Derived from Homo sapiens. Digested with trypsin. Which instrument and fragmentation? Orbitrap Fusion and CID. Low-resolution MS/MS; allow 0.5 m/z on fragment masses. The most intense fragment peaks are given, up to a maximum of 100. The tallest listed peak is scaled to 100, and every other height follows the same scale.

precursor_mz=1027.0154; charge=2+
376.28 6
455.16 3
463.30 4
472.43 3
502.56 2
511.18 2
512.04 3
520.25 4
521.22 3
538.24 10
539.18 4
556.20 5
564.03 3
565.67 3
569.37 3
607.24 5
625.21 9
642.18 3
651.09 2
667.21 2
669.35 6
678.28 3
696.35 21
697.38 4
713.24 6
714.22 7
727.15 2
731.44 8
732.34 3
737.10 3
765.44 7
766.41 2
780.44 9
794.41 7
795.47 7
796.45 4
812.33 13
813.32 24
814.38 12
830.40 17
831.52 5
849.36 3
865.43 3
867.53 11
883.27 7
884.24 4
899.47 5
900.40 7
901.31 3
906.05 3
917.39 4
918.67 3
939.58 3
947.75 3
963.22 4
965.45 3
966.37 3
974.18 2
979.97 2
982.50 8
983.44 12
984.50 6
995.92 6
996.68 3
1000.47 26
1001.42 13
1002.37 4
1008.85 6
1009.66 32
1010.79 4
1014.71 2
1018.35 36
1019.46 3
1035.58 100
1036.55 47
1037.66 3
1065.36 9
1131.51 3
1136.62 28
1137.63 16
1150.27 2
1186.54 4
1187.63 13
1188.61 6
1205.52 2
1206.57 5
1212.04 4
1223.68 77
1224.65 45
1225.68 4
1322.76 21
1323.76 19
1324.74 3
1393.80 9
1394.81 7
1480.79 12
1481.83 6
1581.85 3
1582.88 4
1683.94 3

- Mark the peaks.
  * 376.28 = y1
* 463.30 = y2
* 780.44 = y5
* 867.53 = y6
* 1035.58 = y8
* 1136.62 = y9
* 1223.68 = y10
* 1322.76 = y11
* 1393.80 = y12
* 1480.79 = y13
* 1581.85 = y14
* 731.44 = b7
* 830.40 = b8
* 917.39 = b9
* 1186.54 = b12
* 455.16 = b4-NH3
* 556.20 = b5-NH3
* 812.33 = b8-H2O
* 813.32 = b8-NH3
* 899.47 = b9-H2O
* 900.40 = b9-NH3
* 1000.47 = b10-H2O
* 1018.35 = precursor-H2O 2+
* 732.34 = b7 M+1
* 814.38 = b8-NH3 M+1
* 831.52 = b8 M+1
* 901.31 = b9-NH3 M+1
* 1001.42 = b10-H2O M+1
* 1036.55 = y8 M+1
* 1137.63 = y9 M+1
* 1224.65 = y10 M+1
* 1323.76 = y11 M+1
* 1394.81 = y12 M+1
* 1481.83 = y13 M+1

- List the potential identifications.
  QNQTTSAVSTPASSETSK(tmt), very high

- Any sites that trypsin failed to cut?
  No missed sites.

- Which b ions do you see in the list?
  b7, b8, b9 and b12.

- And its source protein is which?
  E3 SUMO-protein ligase RanBP2 (RANBP2, P49792), residues 1635 to 1652.